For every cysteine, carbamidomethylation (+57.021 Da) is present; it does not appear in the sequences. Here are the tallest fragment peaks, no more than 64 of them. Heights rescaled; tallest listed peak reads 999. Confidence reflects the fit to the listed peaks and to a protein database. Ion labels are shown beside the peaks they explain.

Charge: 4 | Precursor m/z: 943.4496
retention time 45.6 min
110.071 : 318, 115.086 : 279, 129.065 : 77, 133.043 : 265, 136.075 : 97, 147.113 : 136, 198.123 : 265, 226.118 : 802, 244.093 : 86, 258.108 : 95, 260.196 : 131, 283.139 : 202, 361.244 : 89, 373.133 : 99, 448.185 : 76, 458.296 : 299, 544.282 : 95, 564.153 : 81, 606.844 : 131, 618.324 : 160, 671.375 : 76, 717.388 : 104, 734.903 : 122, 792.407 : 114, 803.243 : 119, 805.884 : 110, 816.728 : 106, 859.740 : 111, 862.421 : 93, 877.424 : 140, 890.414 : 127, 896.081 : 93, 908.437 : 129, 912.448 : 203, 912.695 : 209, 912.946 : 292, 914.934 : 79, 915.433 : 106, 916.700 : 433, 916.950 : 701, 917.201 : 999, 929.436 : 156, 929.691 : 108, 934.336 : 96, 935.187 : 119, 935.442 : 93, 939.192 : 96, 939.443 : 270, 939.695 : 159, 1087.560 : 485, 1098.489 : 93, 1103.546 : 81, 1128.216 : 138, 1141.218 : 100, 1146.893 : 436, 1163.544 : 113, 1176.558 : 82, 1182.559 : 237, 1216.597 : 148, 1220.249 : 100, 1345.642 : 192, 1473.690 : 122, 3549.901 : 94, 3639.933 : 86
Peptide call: none found

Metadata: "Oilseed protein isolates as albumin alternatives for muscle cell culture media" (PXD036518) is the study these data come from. The study tests bulk oilseed protein isolates from rapeseed, cottonseed and soybean as cheap replacements for recombinant albumin in serum-free media for bovine muscle stem cells. The isolates were characterized by shotgun proteomics to relate their protein composition to their function in culture. Recorded for this sample: organism: Brassica napus; material: rapeseed protein isolate; extract: alkaline extraction, acid precipitation, soluble at pH 7.2, ultrafiltration 3 kDa. Proteolysis: trypsin. Mass spectrometer: Orbitrap Exploris 480. Fragmentation method: HCD.